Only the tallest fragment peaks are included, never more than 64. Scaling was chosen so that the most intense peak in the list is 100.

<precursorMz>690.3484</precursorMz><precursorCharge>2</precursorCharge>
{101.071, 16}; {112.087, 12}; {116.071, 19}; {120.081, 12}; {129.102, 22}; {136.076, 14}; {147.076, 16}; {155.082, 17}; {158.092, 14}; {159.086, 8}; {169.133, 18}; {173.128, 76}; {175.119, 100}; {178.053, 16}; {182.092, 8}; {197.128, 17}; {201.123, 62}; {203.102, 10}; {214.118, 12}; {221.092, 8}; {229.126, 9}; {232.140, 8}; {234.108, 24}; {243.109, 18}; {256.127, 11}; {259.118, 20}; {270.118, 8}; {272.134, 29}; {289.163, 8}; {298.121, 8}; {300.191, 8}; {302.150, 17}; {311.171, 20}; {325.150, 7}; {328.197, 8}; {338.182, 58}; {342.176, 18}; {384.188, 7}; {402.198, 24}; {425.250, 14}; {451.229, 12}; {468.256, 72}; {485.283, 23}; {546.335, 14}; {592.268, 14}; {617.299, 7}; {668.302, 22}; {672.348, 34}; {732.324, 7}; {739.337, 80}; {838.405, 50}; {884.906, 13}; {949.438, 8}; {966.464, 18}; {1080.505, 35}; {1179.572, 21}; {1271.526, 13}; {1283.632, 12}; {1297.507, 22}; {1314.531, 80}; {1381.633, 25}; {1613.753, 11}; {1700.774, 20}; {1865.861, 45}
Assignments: y_1 +R (175.119) | y_2 +Y (338.182) | y_5 +TND (668.302) | y_6 +A (739.337) | y_7 +V (838.405) | y_8 +Q (966.464) | y_9 +N (1080.505) | y_10 +V (1179.572) | b_2 +TV (201.123) | b_3 +V (300.191) | y_1-NH3 (158.092) | y_8-NH3 (949.438) | a_2 (173.128) | int(VNQ) (342.176) | immonium Q (101.071) | immonium R-NH3 (112.087) | immonium Y (136.076)
Best candidate: TVVNQVATNDYR (confident, 99%)
Modifications: none
Calculated monoisotopic mass: 1378.6841 Da
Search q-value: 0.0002
Source protein: Ribosomal eL28/Mak16 domain-containing protein (LOC112294478, A0A2K1J3W5)
Position in protein: 99-110
Precursor neutral mass: 1378.682 Da
Stretches of unproven order: T1-V2, T8-D10

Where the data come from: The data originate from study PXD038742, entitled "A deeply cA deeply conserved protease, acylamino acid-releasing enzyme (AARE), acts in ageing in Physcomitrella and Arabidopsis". Sample details: organism: Physcomitrella patens. Digestion of the proteins employed trypsin. Spectrometer: Q Exactive.